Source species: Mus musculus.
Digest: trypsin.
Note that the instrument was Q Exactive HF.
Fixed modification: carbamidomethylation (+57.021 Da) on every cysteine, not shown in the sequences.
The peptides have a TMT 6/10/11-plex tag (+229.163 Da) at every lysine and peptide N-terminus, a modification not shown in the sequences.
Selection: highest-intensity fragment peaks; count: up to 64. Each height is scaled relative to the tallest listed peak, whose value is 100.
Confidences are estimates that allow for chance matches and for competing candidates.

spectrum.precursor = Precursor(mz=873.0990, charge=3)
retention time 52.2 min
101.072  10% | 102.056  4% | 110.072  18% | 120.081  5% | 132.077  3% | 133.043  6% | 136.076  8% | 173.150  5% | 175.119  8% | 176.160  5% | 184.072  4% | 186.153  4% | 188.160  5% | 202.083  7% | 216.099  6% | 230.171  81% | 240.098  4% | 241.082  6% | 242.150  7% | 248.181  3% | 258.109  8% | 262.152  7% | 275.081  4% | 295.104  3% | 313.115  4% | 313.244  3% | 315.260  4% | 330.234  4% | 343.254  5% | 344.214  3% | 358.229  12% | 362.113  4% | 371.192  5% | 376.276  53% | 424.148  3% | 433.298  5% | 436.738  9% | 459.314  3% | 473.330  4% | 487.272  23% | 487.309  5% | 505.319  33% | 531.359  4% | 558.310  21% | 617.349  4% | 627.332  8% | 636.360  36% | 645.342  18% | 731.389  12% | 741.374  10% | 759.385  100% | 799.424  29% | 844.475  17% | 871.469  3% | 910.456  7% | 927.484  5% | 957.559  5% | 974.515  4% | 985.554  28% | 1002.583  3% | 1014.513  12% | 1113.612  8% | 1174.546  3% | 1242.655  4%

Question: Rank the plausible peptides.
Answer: QEASNLLQESNCSQYMEK 99%

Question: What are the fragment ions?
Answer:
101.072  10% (imm Q) | 102.056  4% (imm E) | 110.072  18% (n/a) | 120.081  5% (n/a) | 132.077  3% (n/a) | 133.043  6% (imm C(cam)) | 136.076  8% (imm Y) | 173.150  5% (n/a) | 175.119  8% (n/a) | 176.160  5% (n/a) | 184.072  4% (int SN-H2O) | 186.153  4% (n/a) | 188.160  5% (n/a) | 202.083  7% (int SN) | 216.099  6% (int SQ) | 230.171  81% (tag ion) | 240.098  4% (int QE-H2O) | 241.082  6% (n/a) | 242.150  7% (int LQ) | 248.181  3% (n/a) | 258.109  8% (int QE) | 262.152  7% (n/a) | 275.081  4% (int NC) | 295.104  3% (n/a) | 313.115  4% (n/a) | 313.244  3% (n/a) | 315.260  4% (n/a) | 330.234  4% (a1) | 343.254  5% (n/a) | 344.214  3% (n/a) | 358.229  12% (b1) | 362.113  4% (int SNC) | 371.192  5% (int LQE) | 376.276  53% (y1) | 424.148  3% (n/a) | 433.298  5% (n/a) | 436.738  9% (n/a) | 459.314  3% (n/a) | 473.330  4% (n/a) | 487.272  23% (b2) | 487.309  5% (y2-H2O) | 505.319  33% (y2) | 531.359  4% (n/a) | 558.310  21% (b3) | 617.349  4% (a4) | 627.332  8% (b4-H2O) | 636.360  36% (y3) | 645.342  18% (b4) | 731.389  12% (a5) | 741.374  10% (b5-H2O) | 759.385  100% (b5) | 799.424  29% (y4) | 844.475  17% (n/a) | 871.469  3% (n/a) | 910.456  7% (y5-NH3) | 927.484  5% (y5) | 957.559  5% (a7) | 974.515  4% (n/a) | 985.554  28% (b7) | 1002.583  3% (n/a) | 1014.513  12% (y6) | 1113.612  8% (b8) | 1174.546  3% (y7) | 1242.655  4% (b9)

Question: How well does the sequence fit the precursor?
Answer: The error is +7.1 ppm, given a calculated m/z of 873.0928.

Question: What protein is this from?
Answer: Cullin-2 (Cul2, Q9D4H8), residues 221 to 238.

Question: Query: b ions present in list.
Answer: b1, b2, b3, b4, b5, b7, b8 and b9.

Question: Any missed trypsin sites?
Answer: There are none.